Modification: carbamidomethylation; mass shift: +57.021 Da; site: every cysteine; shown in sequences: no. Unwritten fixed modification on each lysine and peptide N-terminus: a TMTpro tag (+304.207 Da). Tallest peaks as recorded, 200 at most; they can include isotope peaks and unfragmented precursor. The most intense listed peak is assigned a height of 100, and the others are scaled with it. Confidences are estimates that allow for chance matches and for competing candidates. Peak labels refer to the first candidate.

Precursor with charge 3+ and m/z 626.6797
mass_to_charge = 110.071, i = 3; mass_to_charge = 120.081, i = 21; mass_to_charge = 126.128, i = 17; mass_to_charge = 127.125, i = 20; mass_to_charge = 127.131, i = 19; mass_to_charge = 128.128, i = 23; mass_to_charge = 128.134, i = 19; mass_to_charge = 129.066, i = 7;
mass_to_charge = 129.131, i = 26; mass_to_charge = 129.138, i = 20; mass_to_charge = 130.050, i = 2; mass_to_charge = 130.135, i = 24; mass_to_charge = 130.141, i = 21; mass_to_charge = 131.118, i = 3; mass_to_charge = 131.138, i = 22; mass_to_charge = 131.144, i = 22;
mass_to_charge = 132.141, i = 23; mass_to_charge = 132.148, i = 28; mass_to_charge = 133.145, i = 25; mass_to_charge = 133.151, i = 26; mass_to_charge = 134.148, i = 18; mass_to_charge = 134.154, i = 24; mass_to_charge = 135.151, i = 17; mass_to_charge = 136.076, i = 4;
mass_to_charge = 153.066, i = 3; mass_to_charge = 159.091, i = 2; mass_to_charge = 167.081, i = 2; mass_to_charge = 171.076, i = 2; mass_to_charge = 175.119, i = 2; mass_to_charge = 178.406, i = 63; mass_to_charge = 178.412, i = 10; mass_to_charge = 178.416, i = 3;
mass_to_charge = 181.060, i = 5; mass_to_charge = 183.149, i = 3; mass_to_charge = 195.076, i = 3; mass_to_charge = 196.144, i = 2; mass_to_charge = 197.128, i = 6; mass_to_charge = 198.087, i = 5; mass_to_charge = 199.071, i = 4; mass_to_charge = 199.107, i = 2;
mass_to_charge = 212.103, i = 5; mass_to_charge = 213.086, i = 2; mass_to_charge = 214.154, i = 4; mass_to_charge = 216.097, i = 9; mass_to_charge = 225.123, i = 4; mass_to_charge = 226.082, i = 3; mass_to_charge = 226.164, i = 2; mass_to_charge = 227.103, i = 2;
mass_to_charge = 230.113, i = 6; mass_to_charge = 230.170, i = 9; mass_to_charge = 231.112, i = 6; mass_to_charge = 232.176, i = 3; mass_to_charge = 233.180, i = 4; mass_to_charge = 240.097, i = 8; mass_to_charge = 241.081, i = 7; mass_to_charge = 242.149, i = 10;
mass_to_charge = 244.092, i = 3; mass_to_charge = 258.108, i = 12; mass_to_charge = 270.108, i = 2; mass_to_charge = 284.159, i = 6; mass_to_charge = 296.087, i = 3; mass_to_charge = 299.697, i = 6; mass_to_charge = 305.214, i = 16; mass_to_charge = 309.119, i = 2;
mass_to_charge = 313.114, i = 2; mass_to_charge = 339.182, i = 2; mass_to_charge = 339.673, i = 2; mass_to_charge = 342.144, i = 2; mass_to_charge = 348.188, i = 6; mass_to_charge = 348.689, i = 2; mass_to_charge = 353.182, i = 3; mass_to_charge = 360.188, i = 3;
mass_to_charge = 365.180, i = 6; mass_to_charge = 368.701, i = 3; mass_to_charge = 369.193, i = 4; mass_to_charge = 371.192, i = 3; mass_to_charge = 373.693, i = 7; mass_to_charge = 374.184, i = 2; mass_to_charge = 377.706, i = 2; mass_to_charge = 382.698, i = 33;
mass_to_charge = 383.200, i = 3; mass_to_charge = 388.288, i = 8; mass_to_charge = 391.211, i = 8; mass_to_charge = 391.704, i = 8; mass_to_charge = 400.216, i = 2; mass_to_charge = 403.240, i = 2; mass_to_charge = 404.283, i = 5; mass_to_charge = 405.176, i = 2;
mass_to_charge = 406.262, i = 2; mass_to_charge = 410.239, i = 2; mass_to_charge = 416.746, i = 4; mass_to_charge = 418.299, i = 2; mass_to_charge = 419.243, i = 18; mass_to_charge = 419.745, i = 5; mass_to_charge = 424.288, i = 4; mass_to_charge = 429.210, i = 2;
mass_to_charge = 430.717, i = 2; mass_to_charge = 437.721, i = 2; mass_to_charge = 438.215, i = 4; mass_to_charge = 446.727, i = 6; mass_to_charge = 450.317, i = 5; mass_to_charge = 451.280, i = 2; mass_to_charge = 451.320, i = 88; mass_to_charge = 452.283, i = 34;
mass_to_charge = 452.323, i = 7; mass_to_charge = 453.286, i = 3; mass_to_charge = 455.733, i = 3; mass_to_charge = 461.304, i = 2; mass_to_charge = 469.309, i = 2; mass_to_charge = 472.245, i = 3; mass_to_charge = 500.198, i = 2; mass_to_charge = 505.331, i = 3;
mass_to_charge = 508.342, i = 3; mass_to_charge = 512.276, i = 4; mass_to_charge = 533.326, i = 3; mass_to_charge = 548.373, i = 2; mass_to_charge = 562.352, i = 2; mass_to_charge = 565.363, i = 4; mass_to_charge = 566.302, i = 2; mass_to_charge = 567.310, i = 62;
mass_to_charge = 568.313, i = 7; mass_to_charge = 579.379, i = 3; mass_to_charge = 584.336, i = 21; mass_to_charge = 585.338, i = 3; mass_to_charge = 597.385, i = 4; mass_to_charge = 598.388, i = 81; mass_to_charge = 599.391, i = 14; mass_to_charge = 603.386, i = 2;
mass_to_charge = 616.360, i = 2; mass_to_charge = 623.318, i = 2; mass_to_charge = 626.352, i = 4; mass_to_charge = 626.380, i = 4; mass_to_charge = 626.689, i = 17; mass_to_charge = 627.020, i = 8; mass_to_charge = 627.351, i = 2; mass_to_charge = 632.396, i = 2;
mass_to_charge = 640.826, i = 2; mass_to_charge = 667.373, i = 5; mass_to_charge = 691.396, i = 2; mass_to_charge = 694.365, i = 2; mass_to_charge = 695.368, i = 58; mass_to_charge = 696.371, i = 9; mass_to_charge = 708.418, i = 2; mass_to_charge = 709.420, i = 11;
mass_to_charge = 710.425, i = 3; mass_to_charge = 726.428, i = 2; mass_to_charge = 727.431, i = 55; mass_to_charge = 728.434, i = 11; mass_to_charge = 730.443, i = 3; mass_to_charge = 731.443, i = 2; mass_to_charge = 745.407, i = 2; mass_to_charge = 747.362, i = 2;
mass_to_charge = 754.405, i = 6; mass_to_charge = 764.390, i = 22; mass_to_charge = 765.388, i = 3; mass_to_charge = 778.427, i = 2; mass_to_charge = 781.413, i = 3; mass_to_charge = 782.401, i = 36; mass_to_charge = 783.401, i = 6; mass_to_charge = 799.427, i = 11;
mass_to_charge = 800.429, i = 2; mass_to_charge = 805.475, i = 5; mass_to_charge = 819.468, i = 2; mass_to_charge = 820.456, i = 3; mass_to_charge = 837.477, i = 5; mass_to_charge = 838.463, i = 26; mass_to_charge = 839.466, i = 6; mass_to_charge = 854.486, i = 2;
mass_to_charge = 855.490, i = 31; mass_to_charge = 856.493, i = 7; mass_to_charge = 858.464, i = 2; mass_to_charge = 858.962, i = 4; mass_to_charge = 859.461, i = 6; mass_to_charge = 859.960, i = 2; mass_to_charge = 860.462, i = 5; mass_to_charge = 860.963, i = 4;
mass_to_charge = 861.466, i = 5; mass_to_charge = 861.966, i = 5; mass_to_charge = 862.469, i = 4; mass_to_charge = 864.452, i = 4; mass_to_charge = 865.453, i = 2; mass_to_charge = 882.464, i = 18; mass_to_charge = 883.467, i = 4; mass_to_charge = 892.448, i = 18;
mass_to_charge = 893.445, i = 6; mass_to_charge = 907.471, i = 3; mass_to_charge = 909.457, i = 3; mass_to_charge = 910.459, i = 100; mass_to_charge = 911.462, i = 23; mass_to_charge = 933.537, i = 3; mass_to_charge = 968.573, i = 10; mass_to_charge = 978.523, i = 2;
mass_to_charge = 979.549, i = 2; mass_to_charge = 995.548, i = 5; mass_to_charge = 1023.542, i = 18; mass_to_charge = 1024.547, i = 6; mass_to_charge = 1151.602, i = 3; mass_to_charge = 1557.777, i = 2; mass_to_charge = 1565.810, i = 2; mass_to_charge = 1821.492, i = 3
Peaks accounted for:
451.32,y1 +K
226.16,y1^2
598.39,y2 +F
299.70,y2^2
727.43,y3 +E
855.49,y4 +Q
968.57,y5 +I
452.28,b1 +F
567.31,b2 +D
695.37,b3 +Q
782.40,b4 +S
910.46,b5 +Q
1023.54,b6 +I
1151.60,b7 +Q
709.42,y3-H2O
837.48,y4-H2O
838.46,y4-NH3
419.24,y4-H2O^2
764.39,b4-H2O
892.45,b5-H2O
424.29,a1
667.37,a3
754.41,a4
882.46,a5
995.55,a6
198.09,internal QS-H2O
214.15,internal QI-CO
216.10,internal QS
230.11,internal QE-CO
240.10,internal QE-H2O
242.15,internal QI
244.09,internal DQ
258.11,internal QE
353.18,internal IQE-H2O
371.19,internal IQE
405.18,internal QEF
120.08,imm. F
305.21,cleaved tag
126.13,reporter
127.13,reporter
127.13,reporter
128.13,reporter
128.13,reporter
129.13,reporter
129.14,reporter
130.14,reporter
130.14,reporter
131.14,reporter
131.14,reporter
132.14,reporter
132.15,reporter
133.15,reporter
133.15,reporter
134.15,reporter
134.15,reporter
135.15,reporter
419.75,y4-H2O^2+i
452.32,y1+i
453.29,b1+i
568.31,b2+i
599.39,y2+i
696.37,b3+i
710.43,y3-H2O+i
728.43,y3+i
765.39,b4-H2O+i
783.40,b4+i
839.47,y4-NH3+i
856.49,y4+i
883.47,a5+i
893.45,b5-H2O+i
911.46,b5+i
1024.55,b6+i
Match: FDQSQIQEFK
Estimated probability: 99%
Modifications: only the fixed ones | Elemental formula: C73[13C]14H134N16[15N]4O25 | Calculated monoisotopic mass: 1877.0180 Da | Mass error: -0.4 ppm | Intensity explained: 71% | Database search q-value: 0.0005 | Observed mass: 1877.017 Da | Termini: one end was not made by the enzyme

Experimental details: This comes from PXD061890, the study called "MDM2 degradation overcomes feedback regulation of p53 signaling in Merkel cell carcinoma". Sampled organism(s): Homo sapiens. Protein cleavage by trypsin. MS instrument: Orbitrap Fusion Lumos | fragmentation: HCD.